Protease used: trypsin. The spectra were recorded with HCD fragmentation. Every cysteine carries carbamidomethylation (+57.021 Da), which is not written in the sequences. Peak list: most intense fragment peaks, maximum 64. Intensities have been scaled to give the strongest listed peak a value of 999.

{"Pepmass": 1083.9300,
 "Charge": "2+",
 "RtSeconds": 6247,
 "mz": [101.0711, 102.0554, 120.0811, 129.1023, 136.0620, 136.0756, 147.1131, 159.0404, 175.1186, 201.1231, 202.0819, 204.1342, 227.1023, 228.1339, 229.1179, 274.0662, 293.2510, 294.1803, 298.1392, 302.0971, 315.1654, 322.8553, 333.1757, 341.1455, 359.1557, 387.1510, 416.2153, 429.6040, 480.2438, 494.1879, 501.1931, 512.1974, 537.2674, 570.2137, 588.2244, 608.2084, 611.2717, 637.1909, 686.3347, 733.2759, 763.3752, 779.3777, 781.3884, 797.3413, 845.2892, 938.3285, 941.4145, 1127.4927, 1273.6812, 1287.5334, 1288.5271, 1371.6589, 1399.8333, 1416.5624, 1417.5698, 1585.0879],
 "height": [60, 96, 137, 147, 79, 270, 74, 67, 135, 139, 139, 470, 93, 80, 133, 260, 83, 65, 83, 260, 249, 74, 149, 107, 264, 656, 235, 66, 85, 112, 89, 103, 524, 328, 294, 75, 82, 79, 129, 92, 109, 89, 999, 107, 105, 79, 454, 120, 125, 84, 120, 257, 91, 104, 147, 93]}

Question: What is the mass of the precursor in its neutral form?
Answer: The neutral mass is 2165.845 Da, from (m/z − 1.00728) × 2.

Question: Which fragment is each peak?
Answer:
102.0554 → imm(E)
120.0811 → imm(F)
129.1023 → y1-H2O
136.0756 → imm(Y)
147.1131 → y1
159.0404 → b1
201.1231 → int. DI-CO
202.0819 → int. NS
204.1342 → y2
228.1339 → int. IN
229.1179 → int. DI
274.0662 → b2
315.1654 → y3-H2O
333.1757 → y3
359.1557 → a3
387.1510 → b3
480.2438 → y4
494.1879 → int. NSYE
501.1931 → b4
537.2674 → y5
570.2137 → b5-H2O
588.2244 → b5
733.2759 → b6-H2O
763.3752 → y7-H2O
781.3884 → y7
941.4145 → y8
1127.4927 → y9
1287.5334 → y10
1288.5271 → y10 13C
1416.5624 → y11
1417.5698 → y11 13C

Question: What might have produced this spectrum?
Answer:
#1 (carb)-DDINSYECWCPFGFEGK (confidence 99%)

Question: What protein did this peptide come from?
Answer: Coagulation factor IX (F9, P00740), residues 110 to 126.

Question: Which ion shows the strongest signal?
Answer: Assignment for m/z 781.3884: y7, i.e. the last 7 residues (PFGFEGK), charge 1+.

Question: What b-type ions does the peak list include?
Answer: b1, b2, b3, b4 and b5.

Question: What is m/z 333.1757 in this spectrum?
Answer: Assignment for m/z 333.1757: y3, i.e. the last 3 residues (EGK), charge 1+.